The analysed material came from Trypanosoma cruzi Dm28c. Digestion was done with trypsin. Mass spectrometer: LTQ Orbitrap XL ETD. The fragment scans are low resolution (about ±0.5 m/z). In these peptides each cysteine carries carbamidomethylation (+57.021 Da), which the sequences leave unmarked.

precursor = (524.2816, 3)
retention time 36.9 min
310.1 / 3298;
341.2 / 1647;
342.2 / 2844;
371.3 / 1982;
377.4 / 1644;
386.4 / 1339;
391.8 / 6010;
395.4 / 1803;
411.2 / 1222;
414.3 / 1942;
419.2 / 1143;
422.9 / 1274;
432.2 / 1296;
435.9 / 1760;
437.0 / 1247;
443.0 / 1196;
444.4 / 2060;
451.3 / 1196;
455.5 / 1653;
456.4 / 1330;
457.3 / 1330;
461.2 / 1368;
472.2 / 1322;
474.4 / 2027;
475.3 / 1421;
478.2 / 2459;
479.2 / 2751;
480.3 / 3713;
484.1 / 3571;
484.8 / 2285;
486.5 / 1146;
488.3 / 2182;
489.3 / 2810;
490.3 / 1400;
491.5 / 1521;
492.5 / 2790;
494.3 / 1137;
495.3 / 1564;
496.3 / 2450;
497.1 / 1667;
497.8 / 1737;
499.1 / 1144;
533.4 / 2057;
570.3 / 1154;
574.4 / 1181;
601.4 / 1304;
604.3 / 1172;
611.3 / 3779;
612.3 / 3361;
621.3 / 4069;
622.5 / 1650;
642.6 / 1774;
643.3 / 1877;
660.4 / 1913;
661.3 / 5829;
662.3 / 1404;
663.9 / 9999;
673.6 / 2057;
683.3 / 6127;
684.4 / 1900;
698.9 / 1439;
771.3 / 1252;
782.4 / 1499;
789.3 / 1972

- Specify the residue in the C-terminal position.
  R (arginine).

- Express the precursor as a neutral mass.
  1569.823 Da, calculated as (m/z − 1.00728) × 3.

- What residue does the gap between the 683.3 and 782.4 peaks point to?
  The difference is 99.1, which corresponds to valine (V), residue mass 99.1.

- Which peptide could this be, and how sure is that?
  1) RADVGIAVQGATDAAR (confident, 99%)

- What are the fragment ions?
    432.2 y4
  604.3 y6
  661.3 y7
  789.3 y8
  395.4 y8 2+
  480.3 y10 2+
  499.1 b5
  683.3 b7
  782.4 b8
  391.8 b8 2+
  484.1 b10 2+
  570.3 b12 2+
  643.3 y7-H2O
  698.9 b15 2+ or y15-H2O 2+
  662.3 y7 iso1
  684.4 b7 iso1

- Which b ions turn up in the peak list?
  b5, b7, b8, b10 and b12.